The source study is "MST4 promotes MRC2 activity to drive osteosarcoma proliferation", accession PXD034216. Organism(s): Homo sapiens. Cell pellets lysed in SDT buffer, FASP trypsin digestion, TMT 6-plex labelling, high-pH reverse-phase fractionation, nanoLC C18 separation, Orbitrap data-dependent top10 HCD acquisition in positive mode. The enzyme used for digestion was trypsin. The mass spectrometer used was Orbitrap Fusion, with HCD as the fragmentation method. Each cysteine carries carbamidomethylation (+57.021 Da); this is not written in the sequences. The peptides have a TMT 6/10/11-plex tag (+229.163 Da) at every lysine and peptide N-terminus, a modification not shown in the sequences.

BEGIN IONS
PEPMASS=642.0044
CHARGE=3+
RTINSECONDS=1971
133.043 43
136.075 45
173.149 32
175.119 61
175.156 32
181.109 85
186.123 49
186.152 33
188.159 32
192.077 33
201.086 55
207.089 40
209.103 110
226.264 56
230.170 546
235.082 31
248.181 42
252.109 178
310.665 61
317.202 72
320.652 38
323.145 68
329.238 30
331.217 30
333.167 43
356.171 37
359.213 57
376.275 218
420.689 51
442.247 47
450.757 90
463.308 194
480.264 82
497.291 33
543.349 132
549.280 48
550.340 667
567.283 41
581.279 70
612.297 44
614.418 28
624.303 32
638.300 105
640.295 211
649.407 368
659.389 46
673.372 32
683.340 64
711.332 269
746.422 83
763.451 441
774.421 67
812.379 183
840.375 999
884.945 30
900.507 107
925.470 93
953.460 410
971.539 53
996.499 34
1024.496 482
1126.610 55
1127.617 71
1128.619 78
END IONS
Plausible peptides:
1. SYCAEIAHNVSSK - 0.99
PTMs: only the fixed ones; Calculated mass: 1922.9926 Da; Intensity explained: 80%; Bond coverage: 12 of 12; Taxon: Homo sapiens; Observed mass: 1922.991 Da; Stretches of unproven order: none
Labelled peaks:
133.043	immonium C(cam)
136.075	immonium Y
181.109	internal AH-CO
201.086	internal AE
209.103	internal AH
230.170	whole tag
252.109	internal HN
317.202	b1+
323.145	internal AHN
376.275	y1+
442.247	y6-NH3++
450.757	y6++
463.308	y2+
480.264	b2+
550.340	y3+
581.279	b8++
612.297	a3+
638.300	b9++
640.295	b3+
649.407	y4+
683.340	a4+
711.332	b4+
746.422	y5-NH3+
763.451	y5+
812.379	a5+
840.375	b5+
900.507	y6+
953.460	b6+
971.539	y7+
996.499	a7+
1024.496	b7+